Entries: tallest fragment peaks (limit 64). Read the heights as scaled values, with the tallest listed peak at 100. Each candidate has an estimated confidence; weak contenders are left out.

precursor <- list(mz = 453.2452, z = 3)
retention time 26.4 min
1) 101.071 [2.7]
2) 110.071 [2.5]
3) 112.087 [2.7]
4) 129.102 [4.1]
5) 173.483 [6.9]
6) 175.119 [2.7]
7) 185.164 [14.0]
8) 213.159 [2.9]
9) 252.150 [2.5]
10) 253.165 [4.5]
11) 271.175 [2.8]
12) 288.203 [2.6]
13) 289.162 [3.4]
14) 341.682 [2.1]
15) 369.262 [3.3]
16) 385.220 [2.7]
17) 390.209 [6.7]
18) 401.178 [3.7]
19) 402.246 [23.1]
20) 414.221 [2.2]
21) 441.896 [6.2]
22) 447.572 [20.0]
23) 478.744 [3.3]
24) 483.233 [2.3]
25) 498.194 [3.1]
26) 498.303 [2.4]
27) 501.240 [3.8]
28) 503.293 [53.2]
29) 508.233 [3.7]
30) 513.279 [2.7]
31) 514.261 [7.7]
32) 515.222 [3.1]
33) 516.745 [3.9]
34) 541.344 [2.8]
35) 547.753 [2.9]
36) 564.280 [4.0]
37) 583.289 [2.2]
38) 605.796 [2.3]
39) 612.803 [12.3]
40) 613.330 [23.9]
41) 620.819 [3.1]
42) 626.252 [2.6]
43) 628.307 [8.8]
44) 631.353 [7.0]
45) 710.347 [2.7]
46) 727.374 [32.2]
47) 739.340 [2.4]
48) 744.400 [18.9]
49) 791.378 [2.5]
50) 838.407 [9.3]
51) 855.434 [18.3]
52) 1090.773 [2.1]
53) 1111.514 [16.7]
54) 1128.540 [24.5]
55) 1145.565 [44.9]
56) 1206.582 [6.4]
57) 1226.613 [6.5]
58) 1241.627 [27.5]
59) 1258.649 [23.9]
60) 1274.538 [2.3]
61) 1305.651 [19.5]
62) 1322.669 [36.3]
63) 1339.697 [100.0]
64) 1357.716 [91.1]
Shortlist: {"VIREDNQTNRL": 0.99}
Molecular formula: C55H96N20O20
Theoretical neutral mass: 1356.7110 Da
Mass error: +2.1 ppm
Explained intensity: 61%
Protein match: Guanine nucleotide-binding protein G(s) subunit alpha isoforms short (GNAS, P63092)
Residues: 256-266
Measured neutral mass: 1356.714 Da
Assignments: 101.071 (Q immonium) | 112.087 (R-NH3 immonium) | 185.164 (a2) | 213.159 (b2) | 252.150 (y4 2+) | 271.175 (y2-NH3) | 288.203 (y2) | 369.262 (b3) | 385.220 (y3-NH3) | 401.178 (int RED) | 402.246 (y3) | 447.572 (parent-NH3 3+) | 478.744 (b8 2+) | 498.303 (b4) | 503.293 (y4) | 514.261 (int IRED) | 515.222 (int REDN) | 564.280 (y9-H2O 2+) | 613.330 (b5) | 620.819 (y10-H2O 2+) | 631.353 (y5) | 710.347 (b6-NH3) | 727.374 (b6) | 838.407 (b7-NH3) | 855.434 (b7) | 1128.540 (y9-NH3) | 1145.565 (y9) | 1226.613 (b10) | 1241.627 (y10-NH3) | 1258.649 (y10) | 1357.716 (parent)

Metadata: Sample species: Homo sapiens. The peptides were measured without protease digestion. The data come from Orbitrap Fusion.